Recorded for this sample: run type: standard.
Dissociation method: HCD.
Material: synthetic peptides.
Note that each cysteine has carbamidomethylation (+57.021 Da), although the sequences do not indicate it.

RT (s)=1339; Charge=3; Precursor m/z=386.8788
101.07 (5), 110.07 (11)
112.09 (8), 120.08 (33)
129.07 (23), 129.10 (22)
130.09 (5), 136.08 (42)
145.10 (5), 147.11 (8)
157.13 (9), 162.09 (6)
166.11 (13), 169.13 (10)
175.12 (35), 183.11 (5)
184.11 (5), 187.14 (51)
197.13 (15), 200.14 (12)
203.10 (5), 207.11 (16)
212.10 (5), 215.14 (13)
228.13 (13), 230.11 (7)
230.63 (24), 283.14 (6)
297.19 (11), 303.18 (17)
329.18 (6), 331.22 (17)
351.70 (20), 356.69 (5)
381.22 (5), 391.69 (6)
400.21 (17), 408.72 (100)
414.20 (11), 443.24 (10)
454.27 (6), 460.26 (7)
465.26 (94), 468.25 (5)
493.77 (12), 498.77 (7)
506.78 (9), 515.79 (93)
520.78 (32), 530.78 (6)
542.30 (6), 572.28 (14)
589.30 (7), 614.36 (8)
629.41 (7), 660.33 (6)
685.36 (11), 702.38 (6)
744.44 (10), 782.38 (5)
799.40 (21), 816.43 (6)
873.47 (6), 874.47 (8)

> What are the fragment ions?
101.07 = a2 | 112.09 = R-NH3 immonium | 129.07 = b2 | 166.11 = y2 2+ | 175.12 = y1 | 187.14 = internal TL-CO | 197.13 = internal TL-H2O | 200.14 = internal LN-CO | 212.10 = b3-H2O | 215.14 = internal TL | 228.13 = internal LN | 230.11 = b3 | 230.63 = y3 2+ | 329.18 = internal TLN | 331.22 = y2 | 351.70 = y5 2+ | 400.21 = y6-NH3 2+ | 408.72 = y6 2+ | 443.24 = y3-NH3 | 460.26 = y3 | 465.26 = y7 2+ | 506.78 = y8-H2O 2+ | 515.79 = y8 2+ | 542.30 = y9-H2O 2+ | 572.28 = y4-NH3 | 589.30 = y4 | 685.36 = y5-NH3 | 799.40 = y6-NH3 | 816.43 = y6

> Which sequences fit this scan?
GATLNLEERR
Estimated probability: 0.99
Alternative assignments: none found

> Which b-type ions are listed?
b2 and b3.

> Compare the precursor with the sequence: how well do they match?
The calculated m/z comes out at 386.8790, for an error of -0.6 ppm.

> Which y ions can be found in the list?
y1, y2, y3, y4, y5, y6, y7 and y8.

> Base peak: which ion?
The ion at m/z 408.72 is y6 2+, corresponding to the last 6 residues (NLEERR), charge 2+.